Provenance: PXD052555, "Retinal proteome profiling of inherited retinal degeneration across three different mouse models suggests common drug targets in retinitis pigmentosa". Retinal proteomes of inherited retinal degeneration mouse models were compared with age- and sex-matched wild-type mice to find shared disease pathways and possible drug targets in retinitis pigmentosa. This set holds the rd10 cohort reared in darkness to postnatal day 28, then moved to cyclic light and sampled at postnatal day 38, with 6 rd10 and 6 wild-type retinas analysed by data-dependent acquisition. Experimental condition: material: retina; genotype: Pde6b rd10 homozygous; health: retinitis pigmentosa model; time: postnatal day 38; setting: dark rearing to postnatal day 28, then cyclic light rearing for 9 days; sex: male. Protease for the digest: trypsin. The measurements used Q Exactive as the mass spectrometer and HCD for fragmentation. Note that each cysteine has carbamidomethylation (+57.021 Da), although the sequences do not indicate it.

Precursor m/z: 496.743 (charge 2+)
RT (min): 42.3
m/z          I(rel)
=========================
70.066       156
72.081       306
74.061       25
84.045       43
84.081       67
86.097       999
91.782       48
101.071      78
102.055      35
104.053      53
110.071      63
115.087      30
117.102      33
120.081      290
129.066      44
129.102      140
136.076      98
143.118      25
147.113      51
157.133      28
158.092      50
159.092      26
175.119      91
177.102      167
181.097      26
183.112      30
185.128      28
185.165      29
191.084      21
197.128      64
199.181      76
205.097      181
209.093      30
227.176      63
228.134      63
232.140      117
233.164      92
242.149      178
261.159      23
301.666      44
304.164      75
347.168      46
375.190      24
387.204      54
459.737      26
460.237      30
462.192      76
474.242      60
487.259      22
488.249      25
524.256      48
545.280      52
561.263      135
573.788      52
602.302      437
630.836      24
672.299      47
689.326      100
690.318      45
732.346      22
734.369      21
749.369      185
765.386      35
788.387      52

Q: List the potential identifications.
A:
1) GFVQVDDGR: 99%

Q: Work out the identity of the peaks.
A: 72.081 imm(V); 120.081 imm(F); 205.097 b2+; 177.102 a2+; 561.263 y5+; 232.140 y2+; 689.326 y6+; 175.119 y1+; 101.071 imm(Q); 462.192 y4+; 304.164 b3+; 788.387 y7+; 158.092 y1-NH3+; 672.299 y6-NH3+; 347.168 y3+; 84.045 imm(Q-NH3)
Looks chimeric with: GALFGANANR (2+, m/z 495.76): 129.066 b2+; 242.149 b3+; 474.242 y4+; 545.280 y5+; 602.302 y6+; 749.369 y7+